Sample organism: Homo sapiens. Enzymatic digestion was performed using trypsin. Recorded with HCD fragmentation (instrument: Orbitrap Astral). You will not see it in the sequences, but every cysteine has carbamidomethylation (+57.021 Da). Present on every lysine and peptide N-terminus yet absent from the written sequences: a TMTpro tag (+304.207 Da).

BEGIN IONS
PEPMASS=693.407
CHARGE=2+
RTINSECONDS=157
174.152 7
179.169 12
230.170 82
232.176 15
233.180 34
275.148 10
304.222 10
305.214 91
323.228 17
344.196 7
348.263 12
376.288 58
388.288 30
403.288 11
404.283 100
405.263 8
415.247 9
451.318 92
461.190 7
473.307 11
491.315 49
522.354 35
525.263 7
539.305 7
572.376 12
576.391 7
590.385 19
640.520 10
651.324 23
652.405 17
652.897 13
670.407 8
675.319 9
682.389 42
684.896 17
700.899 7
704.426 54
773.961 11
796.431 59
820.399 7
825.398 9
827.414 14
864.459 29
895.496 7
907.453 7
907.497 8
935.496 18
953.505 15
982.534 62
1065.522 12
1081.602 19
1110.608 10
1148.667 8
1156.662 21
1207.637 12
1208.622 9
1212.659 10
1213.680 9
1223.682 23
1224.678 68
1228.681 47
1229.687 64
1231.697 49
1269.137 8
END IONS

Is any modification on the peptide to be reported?
No modification to report.

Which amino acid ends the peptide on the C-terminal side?
Lysine, written K.

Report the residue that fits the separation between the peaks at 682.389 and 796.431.
Between the peaks lies a gap of 114.042, matching asparagine (N), for which the residue mass is 114.043.

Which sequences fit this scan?
1. VSVNCAK	almost certain

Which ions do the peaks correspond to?
  404.283 b1
  451.318 y1
  305.214 intact tag
  982.534 y6
  796.431 y4
  376.288 a1
  704.426 b4
  491.315 b2
  682.389 y3
  522.354 y2
  864.459 b5
  590.385 b3
  935.496 b6
  684.896 prec-NH3²⁺
  572.376 b3-H2O
  473.307 b2-H2O
  907.497 a6
  895.496 y5

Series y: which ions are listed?
y1, y2, y3, y4, y5 and y6.

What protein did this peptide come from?
Oxysterol-binding protein-related protein 11 (OSBPL11, Q9BXB4), residues 587 to 593.

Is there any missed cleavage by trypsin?
No missed cleavages.

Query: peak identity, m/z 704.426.
Peak m/z 704.426 -> b4: the first 4 residues (VSVN), charge 1+.